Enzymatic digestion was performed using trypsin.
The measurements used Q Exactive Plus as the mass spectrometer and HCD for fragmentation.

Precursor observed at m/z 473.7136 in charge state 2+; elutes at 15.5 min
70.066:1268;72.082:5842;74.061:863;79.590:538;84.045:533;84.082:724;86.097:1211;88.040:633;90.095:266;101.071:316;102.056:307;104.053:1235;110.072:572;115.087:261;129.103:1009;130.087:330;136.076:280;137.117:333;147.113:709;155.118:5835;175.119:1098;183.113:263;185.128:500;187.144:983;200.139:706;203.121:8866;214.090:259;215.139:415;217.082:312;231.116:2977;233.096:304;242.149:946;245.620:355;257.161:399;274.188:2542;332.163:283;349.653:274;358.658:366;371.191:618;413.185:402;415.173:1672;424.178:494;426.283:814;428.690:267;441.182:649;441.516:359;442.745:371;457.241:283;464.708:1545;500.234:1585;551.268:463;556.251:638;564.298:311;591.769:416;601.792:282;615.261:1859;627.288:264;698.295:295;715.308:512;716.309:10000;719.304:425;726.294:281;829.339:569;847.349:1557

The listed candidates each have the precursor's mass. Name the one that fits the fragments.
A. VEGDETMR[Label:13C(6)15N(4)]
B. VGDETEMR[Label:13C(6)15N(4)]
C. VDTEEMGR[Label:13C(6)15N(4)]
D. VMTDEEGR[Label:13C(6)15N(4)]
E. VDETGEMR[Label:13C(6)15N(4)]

Selected: D, VMTDEEGR[Label:13C(6)15N(4)].

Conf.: 99%
Interpreted peaks:
| m/z | ion |
|---|---|
| 72.082 | imm(V) |
| 74.061 | imm(T) |
| 84.045 | imm(E-H2O) |
| 88.040 | imm(D) |
| 102.056 | imm(E) |
| 104.053 | imm(M) |
| 185.128 | y1 |
| 203.121 | a2 |
| 217.082 | internal TD |
| 231.116 | b2 |
| 233.096 | internal MT |
| 242.149 | y2 |
| 332.163 | b3 |
| 349.653 | y6-H2O++ |
| 358.658 | y6++ |
| 371.191 | y3 |
| 415.173 | y7-H2O++ |
| 424.178 | y7++ |
| 464.708 | precursor-H2O++ |
| 500.234 | y4 |
| 615.261 | y5 |
| 698.295 | y6-H2O |
| 716.309 | y6 |
| 829.339 | y7-H2O |
| 847.349 | y7 |